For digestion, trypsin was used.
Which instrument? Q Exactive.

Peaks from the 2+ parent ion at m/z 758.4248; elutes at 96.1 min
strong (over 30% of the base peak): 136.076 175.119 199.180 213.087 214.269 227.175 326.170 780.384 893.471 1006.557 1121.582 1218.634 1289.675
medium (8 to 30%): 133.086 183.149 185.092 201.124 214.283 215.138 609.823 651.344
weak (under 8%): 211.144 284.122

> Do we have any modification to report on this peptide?
No, nothing to report.

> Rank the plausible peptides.
LLAPDLLEAYLER (99%)

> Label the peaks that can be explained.
y1 +R at 175.119, y5 at 651.344, y6 +E at 780.384, y7 +L at 893.471, y8 +L at 1006.557, y9 +D at 1121.582, y10 +P at 1218.634, y10 2+ at 609.823, y11 +A at 1289.675, b2 +LL at 227.175, a2 at 199.180, internal PD-CO at 185.092, internal PD at 213.087, internal APD at 284.122, internal PDL at 326.170, immonium Y at 136.076

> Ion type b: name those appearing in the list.
b2.